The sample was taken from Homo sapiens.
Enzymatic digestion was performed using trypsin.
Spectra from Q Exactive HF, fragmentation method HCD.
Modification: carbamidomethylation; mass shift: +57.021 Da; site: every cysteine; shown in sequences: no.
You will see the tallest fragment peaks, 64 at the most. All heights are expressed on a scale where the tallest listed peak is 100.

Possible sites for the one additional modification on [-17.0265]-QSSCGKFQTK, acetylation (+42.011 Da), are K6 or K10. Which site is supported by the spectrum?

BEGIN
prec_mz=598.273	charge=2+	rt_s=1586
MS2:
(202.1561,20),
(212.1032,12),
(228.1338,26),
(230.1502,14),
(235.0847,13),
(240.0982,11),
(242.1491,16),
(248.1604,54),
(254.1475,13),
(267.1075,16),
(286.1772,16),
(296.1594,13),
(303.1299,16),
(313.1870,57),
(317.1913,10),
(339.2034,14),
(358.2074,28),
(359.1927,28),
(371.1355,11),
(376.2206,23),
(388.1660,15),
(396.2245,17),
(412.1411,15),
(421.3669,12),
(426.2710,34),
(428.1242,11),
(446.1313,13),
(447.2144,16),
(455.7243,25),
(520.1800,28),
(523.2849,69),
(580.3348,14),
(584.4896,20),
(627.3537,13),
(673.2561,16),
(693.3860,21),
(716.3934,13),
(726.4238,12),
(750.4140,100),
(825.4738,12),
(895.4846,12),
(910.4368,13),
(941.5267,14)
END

With the modification on K6 there is a fit to y2 at 248.1604, y3 at 376.2206 and y4 at 523.2849; with it on K10 there is not. The location is K6: [-17.0265]-QSSCGK[+42.0106]FQTK.

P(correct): 0.99
Identified fragments: 248.1604 y2; 376.2206 y3; 523.2849 y4; 693.3860 y5; 750.4140 y6; 910.4368 y7; 455.7243 y7(2+); 446.1313 b4; 673.2561 b6; 230.1502 y2-18; 358.2074 y3-18; 359.1927 y3-17; 447.2144 y7-17(2+); 428.1242 b4-18; 228.1338 internal GK[+42.0106]; 388.1660 internal CGK[+42.0106]